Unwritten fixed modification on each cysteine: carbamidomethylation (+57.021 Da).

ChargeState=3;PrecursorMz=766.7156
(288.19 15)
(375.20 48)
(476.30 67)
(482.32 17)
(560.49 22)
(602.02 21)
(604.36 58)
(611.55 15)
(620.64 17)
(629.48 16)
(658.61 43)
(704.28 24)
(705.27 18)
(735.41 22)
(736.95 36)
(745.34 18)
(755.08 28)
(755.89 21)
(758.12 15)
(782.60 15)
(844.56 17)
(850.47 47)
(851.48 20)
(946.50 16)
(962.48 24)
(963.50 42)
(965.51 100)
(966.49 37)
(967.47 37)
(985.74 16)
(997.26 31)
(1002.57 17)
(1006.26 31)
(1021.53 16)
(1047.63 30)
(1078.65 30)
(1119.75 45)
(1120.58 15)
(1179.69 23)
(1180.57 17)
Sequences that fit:
#1 QVTSTFADLGVTIDDMQTSLR - near certain
Formula: C97H160N26O36S
Calculated monoisotopic mass: 2297.1209 Da
Mass error: +1.8 ppm
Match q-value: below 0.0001
Source protein: ACT domain-containing protein (H641_07772, U1GBQ5)
Protein's organism: Cutibacterium granulosum
Stretches of unproven order: Q1-T3, S4-L9, G10-V11, D14-M16, L20-R21
Interpreted peaks: 965.51 [y8], 476.30 [y4], 604.36 [y5], 375.20 [y3], 850.47 [y7 or b8], 1119.75 [b11], 658.61 [b13-H2O^2], 963.50 [b9], 966.49 [y8 13C], 997.26 [b19-H2O^2], 1006.26 [b19^2], 1078.65 [y9], 962.48 [b18^2], 1179.69 [y10], 560.49 [b11^2], 735.41 [y6 or b7], 602.02 [b12-H2O^2], 1002.57 [b10-H2O], 482.32 [b9^2], 1180.57 [y10 13C], 946.50 [b9-NH3], 985.74 [y18^2], 1120.58 [b11 13C], 782.60 [y14^2 or b15^2], 288.19 [y2]

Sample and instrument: The sample originates from Cutibacterium granulosum DSM 20700. The sample was digested using trypsin. MS/MS on Orbitrap Fusion Lumos, fragmentation by CID. Fragment m/z values are accurate only to about 0.5.